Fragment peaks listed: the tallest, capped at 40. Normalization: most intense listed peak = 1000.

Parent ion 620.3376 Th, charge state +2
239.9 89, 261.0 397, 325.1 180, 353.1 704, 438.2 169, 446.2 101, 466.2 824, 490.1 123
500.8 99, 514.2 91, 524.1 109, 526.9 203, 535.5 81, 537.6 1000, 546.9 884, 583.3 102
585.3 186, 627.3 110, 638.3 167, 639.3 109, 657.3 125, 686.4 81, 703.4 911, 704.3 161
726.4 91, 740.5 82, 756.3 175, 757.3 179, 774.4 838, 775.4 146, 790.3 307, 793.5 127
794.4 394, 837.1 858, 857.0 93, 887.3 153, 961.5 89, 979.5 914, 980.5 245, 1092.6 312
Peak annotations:
- 261.0: y2 +LE
- 446.2: y4 +GQ
- 703.4: y6 +TR
- 774.4: y7 +A
- 887.3: y8 +L
- 500.8: y9 2+ +L
- 353.1: b3 +[-17.0265]-QQL
- 466.2: b4 +L
- 638.3: b6 +AT
- 794.4: b7 +R
- 979.5: b9 +GQ
- 1092.6: b10 +L
- 546.9: b10 2+
- 585.3: y5-NH3
- 686.4: y6-NH3
- 756.3: y7-H2O
- 757.3: y7-NH3
- 961.5: b9-H2O
- 325.1: a3
- 438.2: a4
- 704.3: y6 13C
- 775.4: y7 13C
- 980.5: b9 13C
Putative peptide: [-17.0265]-QQLLATRGQLE, probability 0.99
Elemental formula: C53H90N16O18 | Theoretical neutral mass: 1238.6619 Da | Precursor mass error: -1.0 ppm | Cleavages seen: 8 of 10 | Protein's organism: Schizosaccharomyces pombe | Stretches of unproven order: Q1-Q2, G8-Q9

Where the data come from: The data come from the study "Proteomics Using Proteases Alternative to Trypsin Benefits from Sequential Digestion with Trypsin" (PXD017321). The sample under study is from Schizosaccharomyces pombe OY26. Sample details: strain: oy26; material: whole cell lysate; extract: in-gel digest with GluC. The peptides come from proteins digested with Glu-C. Fragmentation was carried out by CID, with LTQ Orbitrap Elite as the instrument. Fragments were measured at unit resolution, so match them within 0.5 m/z.